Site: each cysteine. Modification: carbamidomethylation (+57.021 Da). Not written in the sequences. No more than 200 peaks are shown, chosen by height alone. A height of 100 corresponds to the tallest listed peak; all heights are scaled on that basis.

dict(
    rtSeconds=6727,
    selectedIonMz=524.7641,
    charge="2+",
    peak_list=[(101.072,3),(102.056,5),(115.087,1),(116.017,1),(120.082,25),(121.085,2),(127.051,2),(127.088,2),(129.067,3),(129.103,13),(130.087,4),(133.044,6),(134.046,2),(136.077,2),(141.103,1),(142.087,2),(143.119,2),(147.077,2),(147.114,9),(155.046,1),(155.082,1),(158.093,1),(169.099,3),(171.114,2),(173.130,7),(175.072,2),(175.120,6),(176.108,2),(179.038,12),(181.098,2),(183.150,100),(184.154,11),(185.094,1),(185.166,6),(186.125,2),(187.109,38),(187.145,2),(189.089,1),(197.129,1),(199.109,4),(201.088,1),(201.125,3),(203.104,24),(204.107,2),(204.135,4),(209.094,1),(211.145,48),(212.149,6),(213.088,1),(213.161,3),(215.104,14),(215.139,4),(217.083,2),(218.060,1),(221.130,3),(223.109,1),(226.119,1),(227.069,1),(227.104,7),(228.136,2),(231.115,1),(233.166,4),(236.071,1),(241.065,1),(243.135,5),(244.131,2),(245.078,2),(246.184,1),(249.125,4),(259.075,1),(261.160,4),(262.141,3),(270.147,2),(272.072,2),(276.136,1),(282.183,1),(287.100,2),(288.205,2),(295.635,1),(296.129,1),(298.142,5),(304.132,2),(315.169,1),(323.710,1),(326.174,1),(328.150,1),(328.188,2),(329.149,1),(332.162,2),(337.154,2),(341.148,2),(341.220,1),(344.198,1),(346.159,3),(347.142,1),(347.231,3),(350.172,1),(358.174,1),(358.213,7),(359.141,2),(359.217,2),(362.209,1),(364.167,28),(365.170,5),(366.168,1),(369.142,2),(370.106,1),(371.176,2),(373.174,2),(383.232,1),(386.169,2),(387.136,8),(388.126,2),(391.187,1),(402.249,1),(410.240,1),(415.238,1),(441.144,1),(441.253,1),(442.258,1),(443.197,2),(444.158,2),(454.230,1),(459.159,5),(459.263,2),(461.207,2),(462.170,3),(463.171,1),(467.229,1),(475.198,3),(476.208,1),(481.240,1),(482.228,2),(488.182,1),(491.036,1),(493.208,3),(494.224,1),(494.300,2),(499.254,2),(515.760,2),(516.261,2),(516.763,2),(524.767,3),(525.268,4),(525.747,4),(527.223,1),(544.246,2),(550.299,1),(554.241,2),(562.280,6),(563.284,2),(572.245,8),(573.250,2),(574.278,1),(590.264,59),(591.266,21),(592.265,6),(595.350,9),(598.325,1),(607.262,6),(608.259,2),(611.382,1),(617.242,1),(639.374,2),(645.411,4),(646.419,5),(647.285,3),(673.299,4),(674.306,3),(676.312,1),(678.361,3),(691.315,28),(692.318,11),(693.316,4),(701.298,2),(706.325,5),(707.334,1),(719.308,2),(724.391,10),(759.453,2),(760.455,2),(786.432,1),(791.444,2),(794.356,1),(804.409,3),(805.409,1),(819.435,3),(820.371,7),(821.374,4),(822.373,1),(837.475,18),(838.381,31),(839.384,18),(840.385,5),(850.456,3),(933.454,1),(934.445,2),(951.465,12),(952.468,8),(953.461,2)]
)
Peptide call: PLFTPQ[Deamidated]CGK (99%)
Modified residues: deamidation on Q6 | Molecular formula: C47H73N11O14S | Calculated mass: 1047.5059 Da | Mass error: +7.4 ppm | Share of listed intensity explained: 63% | Observed mass: 1047.514 Da
Explained peaks: 147.114: y1; 204.135: y2; 364.167: y3; 493.208: y4; 590.264: y5; 295.635: y5 2+; 691.315: y6; 346.159: y6 2+; 838.381: y7; 951.465: y8; 211.145: b2; 358.213: b3; 459.263: b4; 129.103: y1-H2O; 130.087: y1-NH3; 186.125: y2-H2O; 187.109: y2-NH3; 347.142: y3-NH3; 475.198: y4-H2O; 673.299: y6-H2O; 337.154: y6-H2O 2+; 820.371: y7-H2O; 933.454: y8-H2O; 934.445: y8-NH3; 467.229: y8-H2O 2+; 441.253: b4-H2O; 183.150: a2; 515.760: p-H2O 2+; 524.767: p 2+; 171.114: internal TP-CO; 181.098: internal TP-H2O; 199.109: internal TP; 218.060: internal CG; 221.130: internal FT-CO; 227.104: internal PQ[Deamidated]; 231.115: internal FT-H2O; 233.166: internal LF-CO; 249.125: internal FT; 261.160: internal LF; 328.150: internal TPQ[Deamidated]; 344.198: internal LFT-H2O; 362.209: internal LFT; 387.136: internal PQ[Deamidated]C; 444.158: internal PQ[Deamidated]CG; 488.182: internal TPQ[Deamidated]C; 120.082: imm(F); 133.044: imm(C(cam)); 121.085: imm(F) M+1; 184.154: a2 M+1; 212.149: b2 M+1; 359.217: b3 M+1; 365.170: y3 M+1; 442.258: b4-H2O M+1; 516.261: p-H2O 2+ M+1; 516.763: p-H2O 2+ M+2; 591.266: y5 M+1; 592.265: y5 M+2; 674.306: y6-H2O M+1; 692.318: y6 M+1; 693.316: y6 M+2; 821.374: y7-H2O M+1; 822.373: y7-H2O M+2; 839.384: y7 M+1; 840.385: y7 M+2; 952.468: y8 M+1

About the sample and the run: The material is from Homo sapiens. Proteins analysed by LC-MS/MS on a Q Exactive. Experimental condition: method: Q Exactive, LC-MS/MS. The fragments were produced by HCD.